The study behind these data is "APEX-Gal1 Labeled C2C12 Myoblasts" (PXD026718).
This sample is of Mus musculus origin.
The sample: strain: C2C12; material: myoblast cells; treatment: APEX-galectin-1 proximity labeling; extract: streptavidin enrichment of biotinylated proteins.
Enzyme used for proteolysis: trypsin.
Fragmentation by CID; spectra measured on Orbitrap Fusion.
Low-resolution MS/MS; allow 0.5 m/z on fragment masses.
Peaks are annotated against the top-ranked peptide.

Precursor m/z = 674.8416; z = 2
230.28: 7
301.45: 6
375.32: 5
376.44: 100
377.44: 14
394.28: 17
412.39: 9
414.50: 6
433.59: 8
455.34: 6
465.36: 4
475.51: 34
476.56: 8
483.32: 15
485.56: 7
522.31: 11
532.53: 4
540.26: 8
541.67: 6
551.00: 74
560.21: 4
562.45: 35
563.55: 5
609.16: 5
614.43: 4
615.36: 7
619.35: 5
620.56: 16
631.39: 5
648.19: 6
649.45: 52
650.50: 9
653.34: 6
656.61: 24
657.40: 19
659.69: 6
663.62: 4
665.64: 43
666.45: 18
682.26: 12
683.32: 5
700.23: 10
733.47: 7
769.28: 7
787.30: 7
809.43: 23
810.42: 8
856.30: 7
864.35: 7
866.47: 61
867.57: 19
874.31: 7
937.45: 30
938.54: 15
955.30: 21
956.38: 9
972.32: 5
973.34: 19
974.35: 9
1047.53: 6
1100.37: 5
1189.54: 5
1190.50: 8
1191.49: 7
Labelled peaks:
mz,ion
376.44,y1
377.44,y1 13C
394.28,b3-H2O
412.39,b3
455.34,a4
465.36,b4-H2O
475.51,y2
476.56,y2 13C
483.32,b4
522.31,b5-H2O
540.26,b5
551.00,y8 2+
562.45,y3
563.55,y3 13C
631.39,y4-H2O
649.45,y4
650.50,y4 13C
665.64,precursor-H2O 2+
682.26,b6-H2O
683.32,b6-H2O 13C
700.23,b6
769.28,b7-H2O
787.30,b7
809.43,y5
810.42,y5 13C
856.30,b8-H2O
866.47,y6
867.57,y6 13C
874.31,b8
937.45,y7
938.54,y7 13C
955.30,b9-H2O
956.38,b9-H2O 13C
973.34,b9
974.35,b9 13C
Leading candidate: FTYAGC[+57.0215]SSVK[+229.1629]
Certainty: high
Formula: C57[13C]4H94N13[15N]O18S; Precursor mass error: -0.7 ppm; Explained intensity: 76%; Cleavages seen: 8 of 9; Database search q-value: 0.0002; Species: Mus musculus; Observed mass: 1347.669 Da